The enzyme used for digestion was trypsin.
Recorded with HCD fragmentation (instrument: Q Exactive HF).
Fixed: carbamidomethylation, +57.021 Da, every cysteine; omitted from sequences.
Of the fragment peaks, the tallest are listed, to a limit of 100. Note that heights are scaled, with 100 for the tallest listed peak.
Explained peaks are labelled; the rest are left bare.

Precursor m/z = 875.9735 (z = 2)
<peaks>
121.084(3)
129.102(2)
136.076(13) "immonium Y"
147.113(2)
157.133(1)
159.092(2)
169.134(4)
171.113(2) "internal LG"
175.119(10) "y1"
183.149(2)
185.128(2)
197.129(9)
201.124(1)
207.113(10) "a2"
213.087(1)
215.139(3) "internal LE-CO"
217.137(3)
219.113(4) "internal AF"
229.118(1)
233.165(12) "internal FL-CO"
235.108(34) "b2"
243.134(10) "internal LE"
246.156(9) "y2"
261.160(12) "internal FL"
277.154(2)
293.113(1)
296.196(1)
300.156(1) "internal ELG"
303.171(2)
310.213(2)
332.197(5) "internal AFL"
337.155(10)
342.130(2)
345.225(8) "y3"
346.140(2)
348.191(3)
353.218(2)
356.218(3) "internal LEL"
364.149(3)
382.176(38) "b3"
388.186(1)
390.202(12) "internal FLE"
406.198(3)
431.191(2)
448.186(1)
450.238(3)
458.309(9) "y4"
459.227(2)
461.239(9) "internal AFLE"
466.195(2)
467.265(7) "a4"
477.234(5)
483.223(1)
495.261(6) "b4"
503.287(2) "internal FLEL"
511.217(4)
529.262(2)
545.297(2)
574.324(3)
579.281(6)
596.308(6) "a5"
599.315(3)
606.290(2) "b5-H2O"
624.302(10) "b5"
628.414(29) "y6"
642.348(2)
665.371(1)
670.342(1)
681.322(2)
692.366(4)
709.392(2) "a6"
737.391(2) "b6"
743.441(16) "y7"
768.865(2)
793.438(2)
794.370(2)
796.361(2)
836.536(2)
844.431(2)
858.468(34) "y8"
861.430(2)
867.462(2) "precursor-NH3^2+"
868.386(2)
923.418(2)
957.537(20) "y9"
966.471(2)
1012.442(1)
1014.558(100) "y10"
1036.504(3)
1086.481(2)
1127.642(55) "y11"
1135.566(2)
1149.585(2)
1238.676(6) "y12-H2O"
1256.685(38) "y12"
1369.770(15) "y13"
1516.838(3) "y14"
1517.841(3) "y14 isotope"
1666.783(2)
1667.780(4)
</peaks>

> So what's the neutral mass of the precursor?
The calculation (m/z − 1.00728) × 2 returns 1749.932 Da.

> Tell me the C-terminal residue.
R (arginine).

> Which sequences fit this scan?
YAFLELGVDDGIIVAR (0.99)